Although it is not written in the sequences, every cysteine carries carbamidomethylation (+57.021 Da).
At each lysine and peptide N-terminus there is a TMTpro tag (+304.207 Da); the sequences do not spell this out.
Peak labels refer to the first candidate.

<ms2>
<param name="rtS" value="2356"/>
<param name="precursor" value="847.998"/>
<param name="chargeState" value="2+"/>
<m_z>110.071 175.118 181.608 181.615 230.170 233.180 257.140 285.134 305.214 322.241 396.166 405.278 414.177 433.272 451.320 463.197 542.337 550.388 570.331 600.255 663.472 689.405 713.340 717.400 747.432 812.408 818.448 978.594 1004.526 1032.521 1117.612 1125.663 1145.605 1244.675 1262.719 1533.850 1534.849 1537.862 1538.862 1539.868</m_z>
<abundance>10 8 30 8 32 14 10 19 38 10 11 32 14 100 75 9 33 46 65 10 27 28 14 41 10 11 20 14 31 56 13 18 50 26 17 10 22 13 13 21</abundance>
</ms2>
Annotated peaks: [(451.320, "y1 +K"), (550.388, "y2 +V"), (663.472, "y3 +L"), (978.594, "y5 +EW"), (1125.663, "y6 +F"), (1262.719, "y7 +H"), (433.272, "b1 +Q"), (570.331, "b2 +H"), (717.400, "b3 +F"), (1032.521, "b5 +EW"), (1145.605, "b6 +L"), (1244.675, "b7 +V"), (405.278, "a1"), (542.337, "a2"), (689.405, "a3"), (1004.526, "a5"), (1117.612, "a6"), (257.140, "internal HF-CO"), (285.134, "internal HF"), (396.166, "internal HFE-H2O"), (414.177, "internal HFE"), (463.197, "internal FEW"), (600.255, "internal HFEW"), (110.071, "H immonium"), (305.214, "tag ion")]
What it could be:
#1 QHFEWLVK	high, 99%
Modified residues: only the fixed ones | Molecular formula: C69[13C]14H125N15[15N]4O18 | Calculated mass: 1693.9801 Da | Explained intensity: 77% | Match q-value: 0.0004 | Source protein: Prolyl endopeptidase (PREP, P48147) | Protein positions: 606-613 | Observed mass: 1693.981 Da | Order not fixed by the main ion series: E4-W5

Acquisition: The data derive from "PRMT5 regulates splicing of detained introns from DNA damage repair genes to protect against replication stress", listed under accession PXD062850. Origin (species): Homo sapiens. The sample: material: Merkel cell carcinoma cells. Peptides were generated by digestion with trypsin. Run on Orbitrap Eclipse, fragmented with HCD.